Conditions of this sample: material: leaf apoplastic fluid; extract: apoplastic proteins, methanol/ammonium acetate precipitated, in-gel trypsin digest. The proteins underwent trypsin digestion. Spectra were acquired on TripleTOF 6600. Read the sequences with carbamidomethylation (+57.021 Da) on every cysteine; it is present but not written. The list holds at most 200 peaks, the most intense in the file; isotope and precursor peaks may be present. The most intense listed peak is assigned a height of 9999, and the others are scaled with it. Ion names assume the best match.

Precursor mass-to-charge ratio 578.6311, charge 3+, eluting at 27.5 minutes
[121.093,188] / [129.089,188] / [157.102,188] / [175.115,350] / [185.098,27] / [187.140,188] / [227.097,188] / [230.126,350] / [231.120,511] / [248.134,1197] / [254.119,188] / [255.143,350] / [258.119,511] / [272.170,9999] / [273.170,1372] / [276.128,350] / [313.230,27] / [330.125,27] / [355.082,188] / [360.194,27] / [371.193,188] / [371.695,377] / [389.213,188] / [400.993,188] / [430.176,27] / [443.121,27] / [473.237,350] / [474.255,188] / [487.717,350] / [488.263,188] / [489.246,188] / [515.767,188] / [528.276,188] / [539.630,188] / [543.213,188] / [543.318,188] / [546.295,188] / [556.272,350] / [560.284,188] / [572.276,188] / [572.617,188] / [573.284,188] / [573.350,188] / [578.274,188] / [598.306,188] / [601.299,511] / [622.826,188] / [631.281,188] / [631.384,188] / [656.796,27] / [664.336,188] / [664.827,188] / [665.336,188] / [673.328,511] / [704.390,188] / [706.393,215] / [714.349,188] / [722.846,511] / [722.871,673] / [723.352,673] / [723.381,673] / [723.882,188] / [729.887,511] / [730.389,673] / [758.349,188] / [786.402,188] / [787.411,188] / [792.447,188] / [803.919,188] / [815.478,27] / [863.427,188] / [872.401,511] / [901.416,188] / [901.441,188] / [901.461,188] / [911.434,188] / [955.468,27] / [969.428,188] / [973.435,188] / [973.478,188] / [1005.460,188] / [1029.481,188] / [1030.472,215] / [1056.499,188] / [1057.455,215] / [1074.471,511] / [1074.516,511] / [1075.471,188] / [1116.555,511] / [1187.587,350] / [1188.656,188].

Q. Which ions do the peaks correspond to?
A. [(175.12, "y1 +R"), (272.17, "y2 +P"), (488.26, "y4 +TD"), (786.40, "y7 +GQI"), (901.44, "y8 +D"), (1029.48, "y9 +K"), (572.28, "y10^2+ +N"), (622.83, "y11^2+ +T"), (673.33, "y12^2+ +T"), (729.89, "y13^2+ +L"), (276.13, "b2 +QF"), (389.21, "b3 +L"), (1005.46, "b9"), (255.14, "y2-NH3"), (185.10, "y3-H2O^2+"), (664.34, "y12-H2O^2+"), (664.83, "y12-NH3^2+"), (258.12, "b2-H2O"), (371.19, "b3-H2O"), (473.24, "b4-NH3"), (573.28, "b5-H2O"), (1116.56, "b10-NH3"), (665.34, "b12-H2O^2+"), (722.85, "b13-H2O^2+"), (723.35, "b13-NH3^2+"), (248.13, "a2"), (572.62, "precursor-H2O^3+"), (273.17, "y2 M+1"), (730.39, "y13^2+ M+1"), (787.41, "y7 M+1"), (1030.47, "y9 M+1")]

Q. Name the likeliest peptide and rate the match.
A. QFLTTNKDGQITDPR
Posterior probability: 99%

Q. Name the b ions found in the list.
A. b2, b3 and b9.

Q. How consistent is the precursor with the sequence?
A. Referenced to the computed m/z of 578.6321, the error is -1.7 ppm.

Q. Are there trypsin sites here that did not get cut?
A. The chain stayed uncut after K7, which makes 1.